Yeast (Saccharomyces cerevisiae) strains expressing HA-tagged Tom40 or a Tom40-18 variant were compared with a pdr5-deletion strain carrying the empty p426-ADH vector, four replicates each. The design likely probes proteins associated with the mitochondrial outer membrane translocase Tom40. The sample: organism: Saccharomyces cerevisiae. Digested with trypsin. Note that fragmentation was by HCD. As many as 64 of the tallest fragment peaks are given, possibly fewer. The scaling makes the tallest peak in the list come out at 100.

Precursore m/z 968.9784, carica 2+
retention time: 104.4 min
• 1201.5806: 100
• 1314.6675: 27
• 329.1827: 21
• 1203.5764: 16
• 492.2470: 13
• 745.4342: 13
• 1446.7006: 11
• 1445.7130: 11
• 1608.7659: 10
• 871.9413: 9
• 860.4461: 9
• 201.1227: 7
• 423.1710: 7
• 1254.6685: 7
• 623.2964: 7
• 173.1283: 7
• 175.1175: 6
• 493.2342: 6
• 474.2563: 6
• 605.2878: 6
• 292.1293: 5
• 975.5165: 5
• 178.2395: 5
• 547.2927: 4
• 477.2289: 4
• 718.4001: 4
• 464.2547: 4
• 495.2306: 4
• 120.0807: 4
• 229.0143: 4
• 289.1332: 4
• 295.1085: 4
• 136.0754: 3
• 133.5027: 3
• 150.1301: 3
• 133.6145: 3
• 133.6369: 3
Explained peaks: 136.08 imm. Y | 173.13 a2+ | 175.12 y1+ | 201.12 b2+ | 292.13 internal-QY | 295.11 internal-YM | 329.18 b3+ | 423.17 internal-QYM | 492.25 b4+ | 623.30 b5+ | 745.43 y6+ | 860.45 y7+ | 1201.58 y10+ | 1314.67 y11+ | 1445.71 y12+ | 1608.77 y13+
Top candidate: SIQYMLPEDDSAIIWR 99%
Modified residues: none | Calculated monoisotopic mass: 1935.9400 Da | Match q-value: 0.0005 | Neutral mass: 1935.942 Da | Peptide ends: one end was not made by the enzyme